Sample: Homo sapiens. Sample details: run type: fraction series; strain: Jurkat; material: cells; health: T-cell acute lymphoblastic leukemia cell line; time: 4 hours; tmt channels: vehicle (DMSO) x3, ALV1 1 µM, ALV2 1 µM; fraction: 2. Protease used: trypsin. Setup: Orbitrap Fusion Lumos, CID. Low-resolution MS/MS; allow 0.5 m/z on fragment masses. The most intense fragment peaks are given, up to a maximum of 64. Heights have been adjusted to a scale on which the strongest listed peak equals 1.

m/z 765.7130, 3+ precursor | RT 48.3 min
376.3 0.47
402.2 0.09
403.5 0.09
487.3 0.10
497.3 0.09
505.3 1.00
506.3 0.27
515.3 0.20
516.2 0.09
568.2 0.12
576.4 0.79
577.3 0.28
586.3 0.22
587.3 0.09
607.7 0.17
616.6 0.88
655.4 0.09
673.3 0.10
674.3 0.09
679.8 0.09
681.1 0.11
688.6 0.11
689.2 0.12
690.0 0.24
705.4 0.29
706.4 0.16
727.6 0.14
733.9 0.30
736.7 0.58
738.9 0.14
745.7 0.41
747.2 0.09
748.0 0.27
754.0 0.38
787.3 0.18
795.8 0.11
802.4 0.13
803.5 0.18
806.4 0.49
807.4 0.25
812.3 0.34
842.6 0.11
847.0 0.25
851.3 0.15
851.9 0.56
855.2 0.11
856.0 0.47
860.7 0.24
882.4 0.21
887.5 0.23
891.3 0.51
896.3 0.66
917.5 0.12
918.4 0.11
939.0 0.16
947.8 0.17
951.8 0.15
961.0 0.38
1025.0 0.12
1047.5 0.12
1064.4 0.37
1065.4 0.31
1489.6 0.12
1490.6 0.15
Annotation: 376.3: y1+, 505.3: y2+, 576.4: y3+, 705.4: y4+, 806.4: y5+, 616.6: y9++, 690.0: y10++, 812.3: y12++, 891.3: y14++, 947.8: y15++, 402.2: b4+, 515.3: b5+, 586.3: b6+, 673.3: b7+, 802.4: b8+, 917.5: b9+, 1064.4: b10+, 1489.6: b14+, 745.7: b14++, 795.8: b15++, 860.7: b16++, 896.3: b17++, 681.1: y10-H2O++, 497.3: b5-H2O+, 655.4: b7-H2O+, 1047.5: b10-NH3+, 679.8: b13-H2O++, 487.3: y2-H2O+ or a5+, 568.2: b6-H2O+ or y8++, 506.3: y2+ M+1, 516.2: b5+ M+1, 577.3: y3+ M+1, 587.3: b6+ M+1, 706.4: y4+ M+1, 807.4: y5+ M+1, 1065.4: b10+ M+1
Suggested sequence: TQTAIASEDM[+15.9949]PNTLTEAEK[+229.1629] 0.99
Chemical formula: C92[13C]4H160N23[15N]O38S
Bonds covered: 12 of 18
From protein: Spectrin beta chain, non-erythrocytic 1 (SPTBN1, Q01082)
Location: 1081-1099
Species: Homo sapiens
Precursor neutral mass: 2294.117 Da